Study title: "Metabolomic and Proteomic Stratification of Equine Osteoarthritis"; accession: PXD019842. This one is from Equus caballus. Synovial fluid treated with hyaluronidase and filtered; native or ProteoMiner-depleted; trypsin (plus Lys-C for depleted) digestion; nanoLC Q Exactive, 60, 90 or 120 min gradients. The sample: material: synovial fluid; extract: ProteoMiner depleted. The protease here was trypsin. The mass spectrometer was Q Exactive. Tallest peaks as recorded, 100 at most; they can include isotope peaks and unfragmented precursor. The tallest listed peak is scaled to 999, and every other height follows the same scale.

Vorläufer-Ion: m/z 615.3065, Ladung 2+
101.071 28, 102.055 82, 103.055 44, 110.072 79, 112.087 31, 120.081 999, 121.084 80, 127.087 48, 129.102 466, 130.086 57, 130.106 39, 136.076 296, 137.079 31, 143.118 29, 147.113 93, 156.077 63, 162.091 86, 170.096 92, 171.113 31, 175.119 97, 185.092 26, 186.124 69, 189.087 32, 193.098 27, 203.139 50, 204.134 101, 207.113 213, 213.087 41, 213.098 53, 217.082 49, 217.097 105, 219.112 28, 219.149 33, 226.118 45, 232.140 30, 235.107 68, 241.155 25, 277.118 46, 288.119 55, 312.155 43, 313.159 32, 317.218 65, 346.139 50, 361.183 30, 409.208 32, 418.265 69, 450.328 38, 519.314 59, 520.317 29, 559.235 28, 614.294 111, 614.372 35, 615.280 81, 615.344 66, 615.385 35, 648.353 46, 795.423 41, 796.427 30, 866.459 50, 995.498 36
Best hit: FSEAFETTLGK - 99%
Chemical formula: C56H84N12O19 | Calculated mass: 1228.5976 Da | Precursor mass error: +0.7 ppm | Matched intensity: 64% | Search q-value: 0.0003 | From protein: Sushi, von Willebrand factor type A, EGF and pentraxin domain-containing protein 1 (SVEP1, F6Z058) | Position in protein: 818-828 | Measured neutral mass: 1228.598 Da
Annotated peaks:
102.055	imm(E)
120.081	imm(F)
121.084	imm(F) M+1
129.102	y_1-H2O
130.086	y_1-NH3
130.106	y_1-H2O M+1
143.118	internal LG-CO
147.113	y_1
171.113	internal LG
186.124	y_2-H2O
189.087	internal SE-CO
204.134	y_2
207.113	a_2
217.082	internal SE
217.097	b_2-H2O
219.112	internal AF
235.107	b_2
277.118	internal FE
288.119	internal SEA
317.218	y_3
346.139	b_3-H2O
418.265	y_4
519.314	y_5
520.317	y_5 M+1
648.353	y_6
795.423	y_7
796.427	y_7 M+1
866.459	y_8
995.498	y_9